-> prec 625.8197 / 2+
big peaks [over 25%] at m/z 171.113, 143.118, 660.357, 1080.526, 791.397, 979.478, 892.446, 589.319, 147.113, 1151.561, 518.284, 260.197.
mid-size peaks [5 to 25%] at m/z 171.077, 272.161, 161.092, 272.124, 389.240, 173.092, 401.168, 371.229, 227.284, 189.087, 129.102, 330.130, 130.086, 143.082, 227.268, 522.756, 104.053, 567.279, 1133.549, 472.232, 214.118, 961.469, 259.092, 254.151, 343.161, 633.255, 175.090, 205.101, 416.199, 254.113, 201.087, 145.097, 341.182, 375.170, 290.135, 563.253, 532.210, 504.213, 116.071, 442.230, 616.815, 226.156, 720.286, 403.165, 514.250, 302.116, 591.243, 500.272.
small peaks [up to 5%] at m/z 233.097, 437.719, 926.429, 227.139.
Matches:
#1 VATSTMAAEEIK: 99%
Modifications: none
Formula: C52H91N13O20S
Calculated monoisotopic mass: 1249.6224 Da
Intensity explained: 88%
Backbone bonds with an ion: 11 of 11
Observed mass: 1249.625 Da
Specificity: one end was not made by the enzyme
Assigned peaks:
104.053: imm. M
129.102: y1-H2O
130.086: y1-NH3
143.082: internal AA
143.118: a2
145.097: internal AT-CO
147.113: y1
161.092: internal TS-CO
171.077: internal TS-H2O
171.113: b2
173.092: internal AT
189.087: internal TS
201.087: internal AE
205.101: internal TM-CO
233.097: internal TM
254.113: internal AAE-H2O
254.151: b3-H2O
259.092: internal EE
260.197: y2
272.124: internal AAE
272.161: b3
290.135: internal TST
330.130: internal AEE
341.182: b4-H2O
371.229: y3-H2O
375.170: internal TMAA
389.240: y3
401.168: internal AAEE
403.165: internal MAAE
437.719: y8-H2O++
442.230: b5-H2O
500.272: y4-H2O
518.284: y4
567.279: y11-H2O++
589.319: y5
616.815: precursor-H2O++
660.357: y6
791.397: y7
892.446: y8
961.469: y9-H2O
979.478: y9
1080.526: y10
1133.549: y11-H2O
1151.561: y11

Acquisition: Peptides were produced with trypsin as the protease. Fragmentation was done with HCD.